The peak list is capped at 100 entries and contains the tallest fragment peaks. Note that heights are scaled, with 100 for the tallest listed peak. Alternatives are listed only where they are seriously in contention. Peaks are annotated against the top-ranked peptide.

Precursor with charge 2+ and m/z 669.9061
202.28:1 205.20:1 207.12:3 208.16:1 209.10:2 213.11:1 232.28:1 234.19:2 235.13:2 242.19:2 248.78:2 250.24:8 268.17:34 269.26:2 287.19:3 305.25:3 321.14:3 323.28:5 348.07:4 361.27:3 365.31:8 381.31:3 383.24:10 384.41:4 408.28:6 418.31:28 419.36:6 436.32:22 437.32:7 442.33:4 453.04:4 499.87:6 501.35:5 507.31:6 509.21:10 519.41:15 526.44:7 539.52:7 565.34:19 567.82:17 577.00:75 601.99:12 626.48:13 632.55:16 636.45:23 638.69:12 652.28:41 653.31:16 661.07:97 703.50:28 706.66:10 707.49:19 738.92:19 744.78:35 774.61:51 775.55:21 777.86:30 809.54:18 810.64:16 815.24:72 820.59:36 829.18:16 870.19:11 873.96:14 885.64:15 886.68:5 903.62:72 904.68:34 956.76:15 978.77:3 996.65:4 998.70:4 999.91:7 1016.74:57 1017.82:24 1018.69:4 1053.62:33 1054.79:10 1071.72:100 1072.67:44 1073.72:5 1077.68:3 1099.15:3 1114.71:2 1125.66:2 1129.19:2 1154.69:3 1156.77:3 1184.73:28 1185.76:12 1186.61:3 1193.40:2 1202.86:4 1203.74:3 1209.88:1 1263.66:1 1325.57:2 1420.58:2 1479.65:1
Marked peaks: y2-H2O (250.24), y2 (268.17), b3-H2O (305.25), b3 (323.28), y3-H2O (365.31), y3 (383.24), a4 (408.28), b4-H2O (418.31), b4 (436.32), b4 iso1 (437.32), y4-H2O (501.35), y9(2+) (509.21), y4 (519.41), b5 (565.34), y10(2+) (577.00), y5 (632.55), b6 (636.45), parent-H2O(2+) (661.07), y6 (703.50), b7 (707.49), y7 (774.61), y7 iso1 (775.55), b8 (820.59), y8-H2O (885.64), y8 (903.62), y8 iso1 (904.68), b9 (956.76), y9-H2O (998.70), y9 (1016.74), y9 iso1 (1017.82), b10-H2O (1053.62), b10-H2O iso1 (1054.79), b10 (1071.72), b10 iso1 (1072.67), a11 (1156.77), b11 (1184.73), b11 iso1 (1185.76)
Match: GEK[Label:13C(6)15N(2)]LEAAIK[Label:13C(6)15N(2)]DLK[Label:13C(6)15N(2)]
Chance of being right: 99%
Other possibilities: none in contention
PTMs: a heavy SILAC label on K3, a heavy SILAC label on K9 and a heavy SILAC label on K12
Formula: C40[13C]18H103N9[15N]6O19
Calculated monoisotopic mass: 1337.7981 Da
Precursor error: -0.3 ppm
Share of listed intensity explained: 67%
Bond coverage: 10 of 11
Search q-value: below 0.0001
Organism: Staphylococcus aureus
Neutral mass: 1337.798 Da
Order not fixed by the main ion series: G1-E2

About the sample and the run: Sample: Staphylococcus aureus subsp. aureus str. Newman. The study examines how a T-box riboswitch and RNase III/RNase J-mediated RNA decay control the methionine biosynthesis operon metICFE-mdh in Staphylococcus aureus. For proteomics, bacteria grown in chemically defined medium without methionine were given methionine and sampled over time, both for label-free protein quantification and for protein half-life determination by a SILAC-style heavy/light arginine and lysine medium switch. The sample: strain: Newman; material: cells; medium: chemically defined medium without methionine; treatment: methionine addition after methionine deprivation; dose: 10 mM methionine. The peptides come from proteins digested with trypsin. Fragments were measured at unit resolution, so match them within 0.5 m/z.